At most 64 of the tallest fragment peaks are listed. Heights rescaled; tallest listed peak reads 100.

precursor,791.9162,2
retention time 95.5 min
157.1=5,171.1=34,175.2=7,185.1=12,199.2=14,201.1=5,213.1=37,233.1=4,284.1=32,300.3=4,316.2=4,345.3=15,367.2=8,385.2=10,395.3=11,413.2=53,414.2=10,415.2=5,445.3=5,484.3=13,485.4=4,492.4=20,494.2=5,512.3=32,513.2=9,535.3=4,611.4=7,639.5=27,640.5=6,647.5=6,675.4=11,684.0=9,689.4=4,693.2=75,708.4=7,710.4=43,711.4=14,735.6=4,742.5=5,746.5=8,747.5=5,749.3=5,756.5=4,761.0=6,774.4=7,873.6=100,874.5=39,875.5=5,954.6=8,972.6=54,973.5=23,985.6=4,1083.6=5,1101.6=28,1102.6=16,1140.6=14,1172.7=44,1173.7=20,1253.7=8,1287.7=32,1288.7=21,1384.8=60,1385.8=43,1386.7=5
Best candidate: VVPDAEVYAFFGLR (confident, 99%)
Mods: none; Error: -0.8 ppm; Neutral mass: 1581.818 Da
Peak labels: y7 (873.6) | y12^2 (693.2) | y12 (1384.8) | y8 (972.6) | y10 (1172.7) | y12 iso1 (1385.8) | y6 or b7 (710.4) | y7 iso1 (874.5) | a2 (171.1) | y11 (1287.7) | y9 (1101.6) | y5 (639.5) | y8 iso1 (973.5) | y11 iso1 (1288.7) | y10 iso1 (1173.7) | y4 (492.4) | y9 iso1 (1102.6) | y3 (345.3) | b2 (199.2) | y12-H2O^2 (684.0) | y8-H2O (954.6) | y1 (175.2) | b6 (611.4) | y5 iso1 (640.5) | y9-H2O (1083.6) | y1-H2O (157.1) | y13^2 (742.5)

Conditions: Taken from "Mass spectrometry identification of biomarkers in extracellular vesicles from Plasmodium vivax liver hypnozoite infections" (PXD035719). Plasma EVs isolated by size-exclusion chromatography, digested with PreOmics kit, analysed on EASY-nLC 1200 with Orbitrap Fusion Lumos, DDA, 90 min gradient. Recorded for this sample: material: plasma extracellular vesicles. Proteins were proteolysed with trypsin. MS/MS on Orbitrap Fusion Lumos, fragmentation by HCD. Expect fragment mass errors of up to 0.5 m/z.